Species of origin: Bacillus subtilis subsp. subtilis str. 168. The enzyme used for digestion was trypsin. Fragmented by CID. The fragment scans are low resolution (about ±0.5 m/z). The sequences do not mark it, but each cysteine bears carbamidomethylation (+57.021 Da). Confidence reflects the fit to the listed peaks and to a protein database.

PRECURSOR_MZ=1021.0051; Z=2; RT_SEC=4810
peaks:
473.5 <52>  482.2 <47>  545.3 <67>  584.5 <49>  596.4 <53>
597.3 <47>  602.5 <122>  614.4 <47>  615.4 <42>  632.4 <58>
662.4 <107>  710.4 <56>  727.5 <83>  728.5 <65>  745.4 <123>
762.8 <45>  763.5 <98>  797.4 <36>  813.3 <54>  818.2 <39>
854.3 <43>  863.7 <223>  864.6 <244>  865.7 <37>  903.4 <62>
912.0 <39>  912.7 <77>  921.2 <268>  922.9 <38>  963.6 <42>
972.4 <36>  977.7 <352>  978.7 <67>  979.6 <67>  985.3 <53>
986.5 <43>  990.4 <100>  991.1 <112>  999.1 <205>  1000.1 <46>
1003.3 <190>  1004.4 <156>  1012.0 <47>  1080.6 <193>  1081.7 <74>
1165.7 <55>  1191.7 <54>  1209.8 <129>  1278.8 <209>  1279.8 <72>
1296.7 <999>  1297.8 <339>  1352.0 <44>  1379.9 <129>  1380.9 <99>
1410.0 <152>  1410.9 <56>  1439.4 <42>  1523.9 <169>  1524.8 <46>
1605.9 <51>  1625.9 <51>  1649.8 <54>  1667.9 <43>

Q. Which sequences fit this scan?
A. TVDTTNISETDFDEVVKK (almost certain)

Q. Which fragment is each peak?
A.
473.5 y4
584.5 y5-H2O
602.5 y5
614.4 b6-H2O
632.4 b6
727.5 b7-H2O
745.4 b7
863.7 y15^2+
864.6 y7
865.7 y7 13C
921.2 y16^2+
979.6 y8
1080.6 y9
1081.7 y9 13C
1191.7 y10-H2O
1209.8 y10
1278.8 y11-H2O
1296.7 y11
1297.8 y11 13C
1410.0 y12
1410.9 y12 13C
1523.9 y13
1524.8 y13 13C
1649.8 b15-H2O
1667.9 b15

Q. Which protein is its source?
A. Ribose import ATP-binding protein RbsA (rbsA, P36947), residues 217 to 234.

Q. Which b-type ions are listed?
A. b6, b7 and b15.

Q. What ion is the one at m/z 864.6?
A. m/z: 864.6 | Ion: y7 | Description: the last 7 residues (FDEVVKK), charge 1+